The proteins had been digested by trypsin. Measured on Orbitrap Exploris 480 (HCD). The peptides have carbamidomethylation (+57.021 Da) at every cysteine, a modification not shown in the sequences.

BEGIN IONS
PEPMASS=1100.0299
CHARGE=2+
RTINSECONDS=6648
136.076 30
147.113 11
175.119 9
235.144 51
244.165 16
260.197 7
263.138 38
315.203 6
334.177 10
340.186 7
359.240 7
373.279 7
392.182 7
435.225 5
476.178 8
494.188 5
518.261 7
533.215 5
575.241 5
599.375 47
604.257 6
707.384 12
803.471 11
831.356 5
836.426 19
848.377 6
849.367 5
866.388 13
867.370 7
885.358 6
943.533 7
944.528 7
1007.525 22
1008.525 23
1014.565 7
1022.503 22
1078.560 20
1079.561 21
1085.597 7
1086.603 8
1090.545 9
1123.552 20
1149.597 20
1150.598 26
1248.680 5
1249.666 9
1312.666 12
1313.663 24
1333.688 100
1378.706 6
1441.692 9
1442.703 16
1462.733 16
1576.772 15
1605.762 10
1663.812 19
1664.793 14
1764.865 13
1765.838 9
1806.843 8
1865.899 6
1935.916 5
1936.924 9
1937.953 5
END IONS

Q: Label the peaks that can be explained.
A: 175.119 y1; 359.240 y3; 707.384 y6; 836.426 y7; 1022.503 y8; 1123.552 y9; 1333.688 y11; 1462.733 y12; 1576.772 y13; 1663.812 y14; 1764.865 y15; 1865.899 y16; 1936.924 y17; 263.138 b2; 334.177 b3; 435.225 b4; 866.388 b8; 518.261 b5-H2O; 848.377 b8-H2O; 849.367 b8-NH3; 235.144 a2; 340.186 int. EPL; 136.076 imm Y

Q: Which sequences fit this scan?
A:
1. YVATTSNEPLTWENSFALR (prob. 0.90)
Probable second peptide in the scan: YVEGGSYEYAAGM[Oxidation]GFPELIK (2+), giving 147.113 y1; 260.197 y2; 373.279 y3; 392.182 b3; 599.375 y5; 803.471 y7; 885.358 b8; 1007.525 y9; 1078.560 y10; 1149.597 y11; 1312.666 y12